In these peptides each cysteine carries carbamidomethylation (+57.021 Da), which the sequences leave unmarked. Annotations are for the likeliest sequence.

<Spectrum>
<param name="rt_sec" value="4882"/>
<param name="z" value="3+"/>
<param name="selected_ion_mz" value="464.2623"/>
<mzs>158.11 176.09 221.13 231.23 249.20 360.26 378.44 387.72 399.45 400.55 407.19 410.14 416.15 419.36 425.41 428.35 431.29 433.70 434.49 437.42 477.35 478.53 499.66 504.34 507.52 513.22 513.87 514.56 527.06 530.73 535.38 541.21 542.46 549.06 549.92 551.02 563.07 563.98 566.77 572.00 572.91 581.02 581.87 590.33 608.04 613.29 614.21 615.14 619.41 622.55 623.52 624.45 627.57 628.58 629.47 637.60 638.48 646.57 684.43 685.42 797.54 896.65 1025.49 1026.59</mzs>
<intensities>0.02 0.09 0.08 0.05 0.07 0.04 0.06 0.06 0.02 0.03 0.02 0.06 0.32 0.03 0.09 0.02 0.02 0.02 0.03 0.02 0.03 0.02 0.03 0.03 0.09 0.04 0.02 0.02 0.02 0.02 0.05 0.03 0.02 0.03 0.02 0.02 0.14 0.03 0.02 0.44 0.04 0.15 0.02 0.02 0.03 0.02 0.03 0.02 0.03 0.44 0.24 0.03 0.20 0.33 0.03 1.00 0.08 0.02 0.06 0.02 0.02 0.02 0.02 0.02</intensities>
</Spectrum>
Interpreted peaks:
572.00	y10^2+
622.55	y11^2+ +T
249.20	b2 +FT
477.35	b4 +EV
590.33	b5 +L
581.02	b10^2+
637.60	b11^2+ +L
425.41	b11^3+
563.07	y10-18^2+
628.58	b11-18^2+
221.13	a2
507.52	b9^2+ or y9^2+
Leading candidate: FTEVLKTHGFLV - confident
Monoisotopic mass: 1389.7656 Da
Mass error: -0.4 ppm
Bonds covered: 6 of 11
Observed mass: 1389.765 Da

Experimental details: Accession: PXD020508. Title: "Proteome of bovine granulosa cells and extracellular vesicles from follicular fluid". The sample originates from Bos taurus. Recorded for this sample: material: follicular fluid extracellular vesicles; setting: small antral follicles 3-6 mm; extract: SDS-PAGE 10 bands, in-gel trypsin digest. Protease for the digest: trypsin. The peptides were measured on LTQ Orbitrap Velos. MS2 resolution: low (0.5 m/z tolerance).